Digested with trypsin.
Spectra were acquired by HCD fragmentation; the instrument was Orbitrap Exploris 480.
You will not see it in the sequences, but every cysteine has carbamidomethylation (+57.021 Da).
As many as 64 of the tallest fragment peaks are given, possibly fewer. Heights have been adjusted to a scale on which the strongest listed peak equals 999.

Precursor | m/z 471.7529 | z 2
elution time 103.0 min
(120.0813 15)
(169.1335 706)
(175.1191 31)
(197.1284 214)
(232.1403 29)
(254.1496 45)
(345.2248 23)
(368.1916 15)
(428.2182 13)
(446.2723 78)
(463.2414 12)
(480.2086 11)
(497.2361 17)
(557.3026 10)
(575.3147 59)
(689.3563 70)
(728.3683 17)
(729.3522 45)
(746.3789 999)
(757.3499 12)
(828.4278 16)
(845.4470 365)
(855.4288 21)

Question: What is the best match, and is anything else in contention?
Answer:
  PVGNETLGR [high, 99%]

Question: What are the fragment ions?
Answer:
y7: 746.3789
a2: 169.1335
y8: 845.4470
b2: 197.1284
y4: 446.2723
y6: 689.3563
y5: 575.3147
b3: 254.1496
y7-NH3: 729.3522
y1: 175.1191
y2: 232.1403
y3: 345.2248
y7-H2O: 728.3683
b5: 497.2361
y8-NH3: 828.4278
b4: 368.1916
precursor-NH3++: 463.2414
b5-NH3: 480.2086
y5-H2O: 557.3026